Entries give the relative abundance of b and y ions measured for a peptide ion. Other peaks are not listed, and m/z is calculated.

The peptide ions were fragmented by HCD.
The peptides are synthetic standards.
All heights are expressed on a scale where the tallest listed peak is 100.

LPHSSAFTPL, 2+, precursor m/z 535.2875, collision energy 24
132.102	10	y1
211.144	1	b2
229.155	100	y2
330.202	7	y3
348.203	1	b3
421.214	6	b8(2+)
593.304	2	b6
722.372	1	y7
740.373	9	b7
841.420	66	b8
938.473	3	b9

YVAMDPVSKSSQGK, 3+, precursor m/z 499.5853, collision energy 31
147.113	5	y1
204.134	7	y2
263.139	23	b2
332.193	1	y3
334.176	3	b3
361.196	2	y7(2+)
410.730	2	y8(2+)
419.225	4	y4
459.256	100	y9(2+)
506.257	10	y5
516.770	33	y10(2+)
580.244	1	b5
582.290	14	y11(2+)
583.282	2	b11(2+)
617.808	88	y12(2+)
634.352	7	y6
667.343	12	y13(2+)
721.384	31	y7
820.452	7	y8
917.505	34	y9
1032.532	13	y10
1163.573	1	y11

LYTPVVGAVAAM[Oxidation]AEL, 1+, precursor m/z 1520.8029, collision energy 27
378.202	6	b3
479.217	10	y4
550.254	11	y5
574.324	10	b5
621.291	12	y6
673.392	31	b6
720.360	27	y7
730.413	9	b7
791.397	9	y8
801.451	56	b8
848.418	37	y9
900.519	100	b9
947.487	32	y10
971.556	67	b10
1042.593	61	b11
1143.608	83	y12
1189.629	54	b12
1244.656	32	y13
1260.666	47	b13
1389.708	39	b14

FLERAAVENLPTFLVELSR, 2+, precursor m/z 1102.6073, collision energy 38
175.119	63	y1
261.160	33	b2
262.151	16	y2
375.235	60	y3
390.202	5	b3
504.278	18	y4
515.769	17	b9(2+)
546.303	42	b4
572.311	26	b10(2+)
603.346	15	y5
617.341	5	b5
671.362	35	b12(2+)
688.378	12	b6
716.430	12	y6
787.446	21	b7
863.499	12	y7
908.010	53	y16(2+)
916.489	41	b8
972.531	10	y17(2+)
1029.073	4	y18(2+)
1030.532	47	b9
1061.599	100	y9
1143.616	71	b10
1174.683	25	y10
1240.668	3	b11
1288.726	42	y11
1341.716	13	b12
1417.769	37	y12
1488.785	12	b13
1516.837	18	y13
1587.874	23	y14
1601.869	4	b14
1658.911	21	y15
1829.980	5	b16